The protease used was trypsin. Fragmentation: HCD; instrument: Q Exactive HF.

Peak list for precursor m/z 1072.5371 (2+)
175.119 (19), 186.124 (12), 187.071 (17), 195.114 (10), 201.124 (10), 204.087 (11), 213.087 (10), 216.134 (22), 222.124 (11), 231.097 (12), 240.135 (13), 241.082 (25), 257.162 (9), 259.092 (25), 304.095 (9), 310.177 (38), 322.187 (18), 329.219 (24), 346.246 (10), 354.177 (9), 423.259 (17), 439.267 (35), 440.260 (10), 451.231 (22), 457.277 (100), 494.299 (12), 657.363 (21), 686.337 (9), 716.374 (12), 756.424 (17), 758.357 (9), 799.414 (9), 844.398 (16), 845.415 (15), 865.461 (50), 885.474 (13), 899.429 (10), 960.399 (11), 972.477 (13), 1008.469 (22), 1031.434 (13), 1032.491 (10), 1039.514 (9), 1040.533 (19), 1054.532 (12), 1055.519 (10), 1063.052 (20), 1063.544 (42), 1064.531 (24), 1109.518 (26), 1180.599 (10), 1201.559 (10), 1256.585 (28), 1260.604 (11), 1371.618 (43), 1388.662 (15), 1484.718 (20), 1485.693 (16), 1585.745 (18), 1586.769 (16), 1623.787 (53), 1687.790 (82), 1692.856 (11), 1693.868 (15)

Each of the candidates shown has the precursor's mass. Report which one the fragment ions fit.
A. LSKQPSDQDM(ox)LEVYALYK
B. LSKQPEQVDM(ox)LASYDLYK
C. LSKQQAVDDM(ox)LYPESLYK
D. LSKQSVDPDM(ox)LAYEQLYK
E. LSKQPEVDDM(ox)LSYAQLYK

A - LSKQPSDQDM(ox)LEVYALYK.

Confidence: very high
Peak assignments:
m/z 201.124: b2
m/z 216.134: int SK
m/z 257.162: int KQ
m/z 310.177: y2
m/z 329.219: b3
m/z 423.259: y3
m/z 439.267: b4-H2O
m/z 457.277: b4
m/z 494.299: y4
m/z 657.363: y5
m/z 756.424: y6
m/z 844.398: y14^2+
m/z 885.474: y7
m/z 899.429: y15-H2O^2+
m/z 972.477: y16^2+
m/z 1040.533: parent-CH4SO^2+
m/z 1371.618: b12-NH3
m/z 1485.693: y12-H2O
m/z 1586.769: b14-CH4SO
m/z 1623.787: y14-CH4SO
m/z 1687.790: y14